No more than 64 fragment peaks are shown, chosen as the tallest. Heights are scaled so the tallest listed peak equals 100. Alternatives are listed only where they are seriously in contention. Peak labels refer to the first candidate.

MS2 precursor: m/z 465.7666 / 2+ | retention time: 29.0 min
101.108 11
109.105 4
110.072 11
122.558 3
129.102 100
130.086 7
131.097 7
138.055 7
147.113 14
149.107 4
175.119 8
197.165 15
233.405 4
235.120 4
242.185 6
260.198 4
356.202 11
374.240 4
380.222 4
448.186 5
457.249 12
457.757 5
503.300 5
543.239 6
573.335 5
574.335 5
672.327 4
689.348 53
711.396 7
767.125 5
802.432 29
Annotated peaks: 129.10 (y1-H2O), 689.35 (y6), 802.43 (y7), 147.11 (y1), 457.25 (prec-NH3++), 101.11 (a1), 130.09 (y1-NH3), 242.19 (b2), 260.20 (y2), 374.24 (y3), 672.33 (y6-NH3)
Candidate: KIAEDNLK, 0.99
Elemental formula: C40H71N11O14 | Theoretical neutral mass: 929.5182 Da | Precursor neutral mass: 929.519 Da

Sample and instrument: The sample analysed here came from Physcomitrium patens. Experimental condition: material: protonema; treatment: low light; mixed genotypes: wild type background (plastid roGFP2 sensor line) and gr1 knockout. Digestion enzyme: trypsin. Instrument: Q Exactive (fragmentation by HCD).